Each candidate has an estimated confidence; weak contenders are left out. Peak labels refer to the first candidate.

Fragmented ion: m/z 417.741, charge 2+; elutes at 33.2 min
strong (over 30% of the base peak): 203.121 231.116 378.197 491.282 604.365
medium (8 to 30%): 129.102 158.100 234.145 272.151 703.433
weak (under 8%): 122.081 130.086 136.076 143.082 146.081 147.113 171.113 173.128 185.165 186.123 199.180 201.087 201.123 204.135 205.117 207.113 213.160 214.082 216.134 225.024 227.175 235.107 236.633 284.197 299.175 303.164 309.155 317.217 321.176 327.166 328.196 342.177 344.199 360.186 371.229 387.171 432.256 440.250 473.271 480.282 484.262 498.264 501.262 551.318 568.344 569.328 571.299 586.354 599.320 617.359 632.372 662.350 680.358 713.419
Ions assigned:
147.113  y1 +K
234.145  y2 +S
321.176  y3 +S
378.197  y4 +G
491.282  y5 +L
604.365  y6 +I
703.433  y7 +V
231.116  b2 +MV
344.199  b3 +I
129.102  y1-18
130.086  y1-17
216.134  y2-18
303.164  y3-18
360.186  y4-18
473.271  y5-18
586.354  y6-18
203.121  a2
171.113  int(LG)
185.165  int(VI-28)
199.180  int(IL-28)
213.160  int(VI)
227.175  int(IL)
284.197  int(ILG)
371.229  int(ILGS)
Rank 1: MVILGSSK, very high
Mods: none | Elemental formula: C36H67N9O11S | Calculated monoisotopic mass: 833.4681 Da | Bonds covered: 7 of 7 | Source protein: Dexamethasone-induced Ras-related protein 1 (RASD1, Q9Y272) | Protein positions: 27-34 | Order not shown by the fragments: none

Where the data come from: The sample was obtained from Homo sapiens. Protein cleavage by trypsin. Frag. method: HCD.